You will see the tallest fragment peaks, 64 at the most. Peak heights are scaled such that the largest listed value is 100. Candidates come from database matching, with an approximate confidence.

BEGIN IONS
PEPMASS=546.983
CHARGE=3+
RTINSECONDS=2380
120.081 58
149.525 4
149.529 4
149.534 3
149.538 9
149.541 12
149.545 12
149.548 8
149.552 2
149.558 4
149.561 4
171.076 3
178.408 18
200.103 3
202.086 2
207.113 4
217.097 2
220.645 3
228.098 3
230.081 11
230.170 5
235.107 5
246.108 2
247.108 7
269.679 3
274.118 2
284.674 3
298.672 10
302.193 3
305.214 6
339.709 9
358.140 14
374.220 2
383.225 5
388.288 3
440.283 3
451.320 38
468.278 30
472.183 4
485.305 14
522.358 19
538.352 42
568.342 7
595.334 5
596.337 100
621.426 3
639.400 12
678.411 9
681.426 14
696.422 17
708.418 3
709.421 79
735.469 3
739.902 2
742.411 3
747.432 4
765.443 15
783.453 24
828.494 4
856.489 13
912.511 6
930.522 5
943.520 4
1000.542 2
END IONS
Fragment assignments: 596.337 is b2, 709.421 is b3, 120.081 is imm(F), 538.352 is y2, 451.320 is y1, 468.278 is b1, 783.453 is y5, 696.422 is y4, 765.443 is y5-H2O, 681.426 is a3, 856.489 is b4, 639.400 is y3, 339.709 is y4-H2O++, 678.411 is y4-H2O, 568.342 is a2, 305.214 is cleaved tag, 912.511 is y6-H2O, 235.107 is int(FS), 383.225 is y5-H2O++, 930.522 is y6, 943.520 is b5, 207.113 is int(FS-CO), 828.494 is a4, 228.098 is int(SGT-H2O), 269.679 is y2++, 440.283 is a1, 217.097 is int(FS-H2O), 1000.542 is b6, 246.108 is int(SGT)
Best hit: (+304.21)-YQIFSGTSK(+304.21)
Estimated probability: 99%
Could also be: -
PTMs: a TMTpro tag on the N-terminus and a TMTpro tag on K9 | Calculated monoisotopic mass: 1637.9274 Da | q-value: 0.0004 | Protein: N-myc-interactor (NMI, Q13287) | Organism: Homo sapiens | Residues the ladder does not order: none

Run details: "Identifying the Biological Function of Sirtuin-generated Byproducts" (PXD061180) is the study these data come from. The sample originates from Homo sapiens. Sample conditions: strain: HCT116; material: cell lysate; extract: soluble fraction after 48-58 °C heat gradient; multiplexed treatments: water control, O-acetyl-ADP-ribose, ADP-ribose, nicotinamide, NAD, AMP (1 mM each). Protease used: trypsin. How were the spectra acquired? On Orbitrap Fusion Lumos, using HCD.